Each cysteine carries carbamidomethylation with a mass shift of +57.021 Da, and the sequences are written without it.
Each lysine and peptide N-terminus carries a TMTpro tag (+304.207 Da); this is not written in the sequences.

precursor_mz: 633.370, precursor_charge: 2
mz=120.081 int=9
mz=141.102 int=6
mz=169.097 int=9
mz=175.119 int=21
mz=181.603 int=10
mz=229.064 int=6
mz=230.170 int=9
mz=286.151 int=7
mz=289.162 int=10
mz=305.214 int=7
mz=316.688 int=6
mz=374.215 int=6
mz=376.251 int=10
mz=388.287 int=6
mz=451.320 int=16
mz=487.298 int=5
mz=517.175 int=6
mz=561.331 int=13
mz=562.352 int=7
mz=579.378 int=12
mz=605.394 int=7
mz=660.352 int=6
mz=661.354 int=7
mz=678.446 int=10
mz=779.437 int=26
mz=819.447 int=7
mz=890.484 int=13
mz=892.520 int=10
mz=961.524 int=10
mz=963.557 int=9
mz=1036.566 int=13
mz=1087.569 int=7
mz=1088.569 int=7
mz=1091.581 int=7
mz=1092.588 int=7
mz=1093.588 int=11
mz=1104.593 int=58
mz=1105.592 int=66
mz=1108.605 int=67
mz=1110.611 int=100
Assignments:
y1 +R: 175.119
y3 +AQ: 374.215
y4 +L: 487.298
y7 +NAF: 819.447
y8 +A: 890.484
b1 +A: 376.251
b3 +AN: 561.331
b5 +AF: 779.437
b6 +L: 892.520
b7 +A: 963.557
y2-NH3: 286.151
Imm-F: 120.081
tag ion: 305.214
Proposed peptide: AANAFLAQR, firm
Molecular formula: C50[13C]7H93N15[15N]2O15
Monoisotopic mass: 1264.7213 Da
Intensity explained: 23%
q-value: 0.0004
Protein: UDP-glucose 6-dehydrogenase (Ugdh, O70475)
Residues: 222-230
Protein's organism: Mus musculus
Order not shown by the fragments: A4-F5

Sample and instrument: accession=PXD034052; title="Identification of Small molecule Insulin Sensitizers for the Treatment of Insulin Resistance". Sample from Mus musculus. Recorded for this sample: multiplex: pooled TMTpro-16plex channels of mixed experimental conditions. Proteolysis was carried out with trypsin. Acquisition: HCD on Orbitrap Eclipse.